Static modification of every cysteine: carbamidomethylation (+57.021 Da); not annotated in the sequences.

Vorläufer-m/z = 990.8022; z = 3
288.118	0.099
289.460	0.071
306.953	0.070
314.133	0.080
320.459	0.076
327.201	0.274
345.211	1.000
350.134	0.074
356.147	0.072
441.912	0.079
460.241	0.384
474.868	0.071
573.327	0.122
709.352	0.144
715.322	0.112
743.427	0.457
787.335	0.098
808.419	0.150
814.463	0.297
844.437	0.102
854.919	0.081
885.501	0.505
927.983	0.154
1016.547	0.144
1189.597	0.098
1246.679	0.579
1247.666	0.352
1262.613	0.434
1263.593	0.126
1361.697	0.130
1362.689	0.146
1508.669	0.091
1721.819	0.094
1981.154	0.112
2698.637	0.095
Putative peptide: EADPTKGFNAQTGEYVDMMAAGIIDPTK
P(correct): 90%
Modifications: none | Chemical formula: C128H200N32O45S2 | Theoretical neutral mass: 2969.3787 Da | Precursor mass error: +2.1 ppm | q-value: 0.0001 | From protein: Heat shock protein HSP60 (TGGT1_247550, A0A125YNH1) | Protein positions: 496-523 | Measured neutral mass: 2969.385 Da | Order not fixed by the main ion series: E1-Y15, D17-M18, G22-I23, P26-K28
Matched peaks: y3 345.211, y9 885.501, y7 743.427, y12 1262.613, y4 460.241, y8 814.463, y3-H2O 327.201, y13 iso1 1362.689, y10 1016.547, y13 1361.697, y5 573.327, b14-NH3++ 715.322, a3 288.118, internal-DPT 314.133, internal-GEY 350.134

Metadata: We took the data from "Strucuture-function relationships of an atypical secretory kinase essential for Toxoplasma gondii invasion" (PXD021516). Species of origin: Toxoplasma gondii GT1. Enzymatic digestion was performed using trypsin. The mass spectrometer was Q Exactive Plus.